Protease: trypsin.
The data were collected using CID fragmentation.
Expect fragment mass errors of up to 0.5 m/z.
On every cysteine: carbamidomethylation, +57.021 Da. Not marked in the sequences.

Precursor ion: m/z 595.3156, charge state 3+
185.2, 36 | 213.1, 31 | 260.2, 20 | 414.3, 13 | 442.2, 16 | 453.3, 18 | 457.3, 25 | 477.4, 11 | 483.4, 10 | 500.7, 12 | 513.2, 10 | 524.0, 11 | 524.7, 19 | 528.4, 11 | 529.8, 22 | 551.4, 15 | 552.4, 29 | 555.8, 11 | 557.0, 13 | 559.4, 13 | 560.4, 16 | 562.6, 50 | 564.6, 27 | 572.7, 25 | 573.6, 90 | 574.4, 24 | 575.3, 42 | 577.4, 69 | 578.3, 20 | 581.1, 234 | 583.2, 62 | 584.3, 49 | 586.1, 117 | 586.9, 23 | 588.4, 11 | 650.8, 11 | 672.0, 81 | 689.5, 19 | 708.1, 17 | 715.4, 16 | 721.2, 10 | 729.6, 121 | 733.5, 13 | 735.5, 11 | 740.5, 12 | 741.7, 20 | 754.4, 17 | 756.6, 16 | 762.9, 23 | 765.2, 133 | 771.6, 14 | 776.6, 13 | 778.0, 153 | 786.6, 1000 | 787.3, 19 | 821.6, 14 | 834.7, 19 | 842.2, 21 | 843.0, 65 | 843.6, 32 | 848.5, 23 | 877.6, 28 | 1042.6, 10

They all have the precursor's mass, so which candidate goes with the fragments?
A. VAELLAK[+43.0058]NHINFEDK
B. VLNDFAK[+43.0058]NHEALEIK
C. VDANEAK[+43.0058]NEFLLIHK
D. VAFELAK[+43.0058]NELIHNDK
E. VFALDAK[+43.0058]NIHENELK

Answer: B

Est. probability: 0.85
Matched peaks: 185.2 [a2]; 213.1 [b2]; 573.6 [y5]; 574.4 [y5 isotope]; 672.0 [y11++]; 729.6 [y12++]; 762.9 [b13++]; 786.6 [y13++]; 843.0 [y14++]